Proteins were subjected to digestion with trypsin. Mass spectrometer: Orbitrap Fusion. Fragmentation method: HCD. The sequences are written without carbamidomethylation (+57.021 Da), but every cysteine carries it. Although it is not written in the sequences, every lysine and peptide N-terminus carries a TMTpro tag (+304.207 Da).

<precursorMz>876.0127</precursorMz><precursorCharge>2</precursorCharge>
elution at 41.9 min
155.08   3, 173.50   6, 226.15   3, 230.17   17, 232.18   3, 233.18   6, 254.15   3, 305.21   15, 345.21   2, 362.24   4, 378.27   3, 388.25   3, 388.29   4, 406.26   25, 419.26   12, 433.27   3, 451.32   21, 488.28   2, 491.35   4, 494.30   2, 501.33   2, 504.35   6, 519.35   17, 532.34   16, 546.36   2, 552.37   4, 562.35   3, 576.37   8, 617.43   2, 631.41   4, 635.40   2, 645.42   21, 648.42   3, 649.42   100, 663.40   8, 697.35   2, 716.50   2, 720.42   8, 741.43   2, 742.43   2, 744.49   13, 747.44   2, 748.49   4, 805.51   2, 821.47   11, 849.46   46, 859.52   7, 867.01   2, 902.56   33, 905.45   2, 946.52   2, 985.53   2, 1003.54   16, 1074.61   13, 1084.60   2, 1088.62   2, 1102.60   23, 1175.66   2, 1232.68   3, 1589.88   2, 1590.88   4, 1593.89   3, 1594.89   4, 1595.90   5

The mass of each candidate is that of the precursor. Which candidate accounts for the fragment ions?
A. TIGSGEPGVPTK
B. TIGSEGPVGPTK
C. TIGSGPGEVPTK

The answer is TIGSGEPGVPTK, option A.

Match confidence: almost certain
Annotated peaks:
- 155.08: PG internal
- 254.15: PGV internal
- 305.21: cleaved tag
- 378.27: a1
- 406.26: b1
- 451.32: y1
- 491.35: a2
- 501.33: b2-H2O
- 519.35: b2
- 552.37: y2
- 576.37: b3
- 631.41: y3-H2O
- 635.40: a4
- 649.42: y3
- 663.40: b4
- 720.42: b5
- 748.49: y4
- 805.51: y5
- 821.47: a6
- 849.46: b6
- 867.01: parent-H2O++
- 902.56: y6
- 946.52: b7
- 985.53: b8-H2O
- 1003.54: b8
- 1074.61: a9
- 1084.60: b9-H2O
- 1088.62: y8
- 1102.60: b9
- 1175.66: y9
- 1232.68: y10